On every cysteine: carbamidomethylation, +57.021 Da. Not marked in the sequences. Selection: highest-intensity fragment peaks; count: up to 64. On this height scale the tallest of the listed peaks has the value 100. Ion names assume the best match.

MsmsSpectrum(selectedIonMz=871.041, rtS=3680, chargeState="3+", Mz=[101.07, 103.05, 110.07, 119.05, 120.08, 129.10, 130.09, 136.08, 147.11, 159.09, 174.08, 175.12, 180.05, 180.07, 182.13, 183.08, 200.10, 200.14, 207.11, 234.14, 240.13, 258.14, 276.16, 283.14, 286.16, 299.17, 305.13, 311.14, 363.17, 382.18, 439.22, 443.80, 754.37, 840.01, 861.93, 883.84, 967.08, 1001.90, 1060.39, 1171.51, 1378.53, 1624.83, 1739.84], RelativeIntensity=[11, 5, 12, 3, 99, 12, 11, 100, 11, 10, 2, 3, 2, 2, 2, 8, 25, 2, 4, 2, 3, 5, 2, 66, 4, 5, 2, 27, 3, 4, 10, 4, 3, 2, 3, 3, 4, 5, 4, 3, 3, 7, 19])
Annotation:
147.11  y(1)+
276.16  y(2)+
439.22  y(3)+
1171.51  y(9)+
1001.90  y(15)++
311.14  b(2)+
382.18  b(3)+
129.10  y(1)-H2O+
130.09  y(1)-NH3+
258.14  y(2)-H2O+
283.14  a(2)+
200.10  internal AQ
286.16  internal VW
299.17  internal AQV
363.17  internal YAQ
101.07  Imm-Q
110.07  Imm-H
120.08  Imm-F
136.08  Imm-Y
159.09  Imm-W
Sequence: FYAQVWYDDHDLDENNFYEK
Confidence: 90%
Also possible: none
Elemental formula: C121H155N27O39
Share of listed intensity explained: 82%
Bond coverage: 7 of 19
Observed mass: 2610.101 Da
Order not shown by the fragments: F1-Y2, Q4-V5, W6-D11, L12-F17

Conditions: The sample was digested using trypsin. Source instrument: Q Exactive.